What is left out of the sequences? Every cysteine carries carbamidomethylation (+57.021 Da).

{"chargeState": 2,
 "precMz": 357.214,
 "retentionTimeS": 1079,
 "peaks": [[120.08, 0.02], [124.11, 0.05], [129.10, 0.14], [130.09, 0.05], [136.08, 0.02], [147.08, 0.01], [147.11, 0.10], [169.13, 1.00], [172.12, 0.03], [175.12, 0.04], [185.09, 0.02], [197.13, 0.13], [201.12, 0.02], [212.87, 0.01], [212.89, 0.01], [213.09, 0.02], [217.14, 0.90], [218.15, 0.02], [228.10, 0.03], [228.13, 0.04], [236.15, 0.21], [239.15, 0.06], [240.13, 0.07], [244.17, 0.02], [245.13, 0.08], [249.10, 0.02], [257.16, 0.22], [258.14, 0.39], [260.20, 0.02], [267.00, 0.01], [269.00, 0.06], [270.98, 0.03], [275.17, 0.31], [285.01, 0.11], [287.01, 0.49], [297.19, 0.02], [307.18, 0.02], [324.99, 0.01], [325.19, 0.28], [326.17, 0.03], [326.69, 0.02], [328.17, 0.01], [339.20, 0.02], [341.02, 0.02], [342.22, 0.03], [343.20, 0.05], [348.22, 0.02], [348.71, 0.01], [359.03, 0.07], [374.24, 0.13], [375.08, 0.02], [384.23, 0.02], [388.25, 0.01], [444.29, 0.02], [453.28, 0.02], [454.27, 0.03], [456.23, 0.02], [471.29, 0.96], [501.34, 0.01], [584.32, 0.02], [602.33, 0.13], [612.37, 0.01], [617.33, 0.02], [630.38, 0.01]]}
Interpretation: [Gln->pyro-Glu]-QTLLGAK
Estimated confidence: 0.90
Modifications: cyclisation to pyroglutamate on the N-terminus | Theoretical neutral mass: 712.4119 Da | Matched intensity: 20% | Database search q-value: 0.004 | Source protein: Rho GTPase-activating protein 21 (ARHGAP21, Q5T5U3) | Position in protein: 1083-1089 | Measured neutral mass: 712.413 Da | Order not fixed by the main ion series: Q1-T2
Marked peaks: y3-NH3+ 258.14, y3+ 275.17, y3-H2O+ 257.16, y1-H2O+ 129.10, y1+ 147.11, y1-NH3+ 130.09, b3+ 326.17, b2+ 213.09, y2-NH3+ 201.12, a2+ 185.09, y2+ 218.15, y5+ 501.34, y4+ 388.25

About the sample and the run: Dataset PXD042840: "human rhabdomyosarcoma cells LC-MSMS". Derived from Homo sapiens. The sample: strain: RD cell line; EV-A71 strain H; material: cells; medium: DMEM with 2% FBS; treatment: EV-A71 infection + vehicle (PBS); dose: MOI 0.01; time: 24 h. Peptides were produced with trypsin as the protease. Acquisition: HCD on Q Exactive HF.